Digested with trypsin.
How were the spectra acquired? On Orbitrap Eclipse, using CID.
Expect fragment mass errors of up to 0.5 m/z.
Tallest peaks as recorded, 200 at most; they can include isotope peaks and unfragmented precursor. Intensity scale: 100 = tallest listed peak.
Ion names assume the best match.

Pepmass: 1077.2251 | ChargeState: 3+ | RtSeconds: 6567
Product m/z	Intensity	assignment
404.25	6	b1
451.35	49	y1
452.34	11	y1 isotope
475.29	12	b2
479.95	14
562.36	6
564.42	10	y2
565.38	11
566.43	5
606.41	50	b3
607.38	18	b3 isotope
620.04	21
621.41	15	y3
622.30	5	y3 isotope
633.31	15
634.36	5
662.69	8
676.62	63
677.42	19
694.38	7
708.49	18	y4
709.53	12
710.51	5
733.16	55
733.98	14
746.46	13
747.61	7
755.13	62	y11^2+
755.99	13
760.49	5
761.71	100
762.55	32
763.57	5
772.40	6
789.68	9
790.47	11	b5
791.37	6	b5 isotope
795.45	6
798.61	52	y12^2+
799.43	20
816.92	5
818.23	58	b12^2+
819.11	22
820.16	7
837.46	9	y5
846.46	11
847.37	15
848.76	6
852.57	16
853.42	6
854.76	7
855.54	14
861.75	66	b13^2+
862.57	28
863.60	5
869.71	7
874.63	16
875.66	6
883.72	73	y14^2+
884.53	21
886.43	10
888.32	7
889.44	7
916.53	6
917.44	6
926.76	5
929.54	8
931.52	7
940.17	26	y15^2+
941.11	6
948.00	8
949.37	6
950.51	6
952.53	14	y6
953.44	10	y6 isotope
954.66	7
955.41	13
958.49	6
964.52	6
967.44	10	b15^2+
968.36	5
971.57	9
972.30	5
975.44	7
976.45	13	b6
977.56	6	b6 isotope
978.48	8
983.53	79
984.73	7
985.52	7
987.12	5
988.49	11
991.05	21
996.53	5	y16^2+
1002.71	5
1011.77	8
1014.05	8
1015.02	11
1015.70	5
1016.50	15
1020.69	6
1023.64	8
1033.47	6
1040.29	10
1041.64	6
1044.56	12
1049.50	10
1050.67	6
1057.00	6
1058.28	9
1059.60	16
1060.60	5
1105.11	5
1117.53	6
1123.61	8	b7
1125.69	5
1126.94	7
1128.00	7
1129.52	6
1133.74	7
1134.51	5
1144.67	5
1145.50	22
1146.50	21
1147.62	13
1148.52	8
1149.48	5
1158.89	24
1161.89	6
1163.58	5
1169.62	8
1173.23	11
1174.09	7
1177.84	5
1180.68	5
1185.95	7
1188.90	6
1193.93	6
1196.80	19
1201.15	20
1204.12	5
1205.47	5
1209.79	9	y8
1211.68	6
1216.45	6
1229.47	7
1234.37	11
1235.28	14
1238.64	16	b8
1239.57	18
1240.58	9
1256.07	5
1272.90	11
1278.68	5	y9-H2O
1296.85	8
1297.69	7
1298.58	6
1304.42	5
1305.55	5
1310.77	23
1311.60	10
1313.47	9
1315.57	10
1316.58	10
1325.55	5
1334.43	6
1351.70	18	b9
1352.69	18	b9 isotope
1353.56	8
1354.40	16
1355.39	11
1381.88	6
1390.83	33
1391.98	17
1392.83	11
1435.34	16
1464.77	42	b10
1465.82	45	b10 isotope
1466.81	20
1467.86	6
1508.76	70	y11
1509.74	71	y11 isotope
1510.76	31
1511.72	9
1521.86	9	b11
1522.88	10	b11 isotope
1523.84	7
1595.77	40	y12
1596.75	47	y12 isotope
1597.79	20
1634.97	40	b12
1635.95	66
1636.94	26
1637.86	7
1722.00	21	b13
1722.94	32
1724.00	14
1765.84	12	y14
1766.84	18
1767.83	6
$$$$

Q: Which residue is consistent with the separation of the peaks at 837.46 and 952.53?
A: A gap of 115.07 fits aspartate (D), residue mass 115.03.

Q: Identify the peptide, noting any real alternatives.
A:
#1 [TMTpro]-VAMPSWFDIIGLSPDSQEDESGIK[TMTpro] (confidence 99%)

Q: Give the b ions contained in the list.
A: b1, b2, b3, b5, b6, b7, b8, b9, b10, b11, b12, b13 and b15.

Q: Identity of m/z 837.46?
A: The annotation at m/z 837.46 is y5, which stands for the last 5 residues (ESGIK), charge 1+.